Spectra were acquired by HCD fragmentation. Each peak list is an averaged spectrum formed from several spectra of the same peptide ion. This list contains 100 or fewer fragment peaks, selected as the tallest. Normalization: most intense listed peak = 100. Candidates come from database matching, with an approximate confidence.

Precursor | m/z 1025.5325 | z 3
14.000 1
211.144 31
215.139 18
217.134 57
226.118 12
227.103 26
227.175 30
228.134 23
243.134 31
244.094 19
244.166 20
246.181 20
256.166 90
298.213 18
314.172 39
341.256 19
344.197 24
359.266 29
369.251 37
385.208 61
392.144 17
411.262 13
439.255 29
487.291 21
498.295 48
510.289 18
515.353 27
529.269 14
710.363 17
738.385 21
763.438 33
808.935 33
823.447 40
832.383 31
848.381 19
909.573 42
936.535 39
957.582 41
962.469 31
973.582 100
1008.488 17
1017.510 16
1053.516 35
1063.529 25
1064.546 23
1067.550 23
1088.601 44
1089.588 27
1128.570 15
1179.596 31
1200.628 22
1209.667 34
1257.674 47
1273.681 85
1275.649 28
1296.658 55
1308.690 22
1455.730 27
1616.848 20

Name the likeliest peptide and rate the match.
AIALEPDLIMFDEPFVGQDPITM[+15.9949]GVLVK
Match confidence: almost certain, 99%

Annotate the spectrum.
246.181 [y2]; 359.266 [y3]; 515.353 [y5]; 763.438 [y7]; 973.582 [y9]; 487.291 [y9 2+]; 1088.601 [y10]; 1273.681 [y12]; 1616.848 [y15]; 808.935 [y15 2+]; 256.166 [b3]; 369.251 [b4]; 498.295 [b5]; 710.363 [b7]; 823.447 [b8]; 936.535 [b9]; 341.256 [y3-H2O]; 909.573 [y9-CH4SO]; 1209.667 [y12-CH4SO]; 298.213 [int(IAL)]; 314.172 [int(ALE)]; 344.197 [int(PFV)]; 392.144 [int(FDE)]; 439.255 [int(PDLI)]; 529.269 [int(PFVGQ)]; 1089.588 [y10 isotope]

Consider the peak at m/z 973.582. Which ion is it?
At m/z 973.582 the ion is y9, which denotes the last 9 residues (PITMGVLVK), charge 1+.

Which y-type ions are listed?
y2, y3, y5, y7, y9, y10, y12 and y15.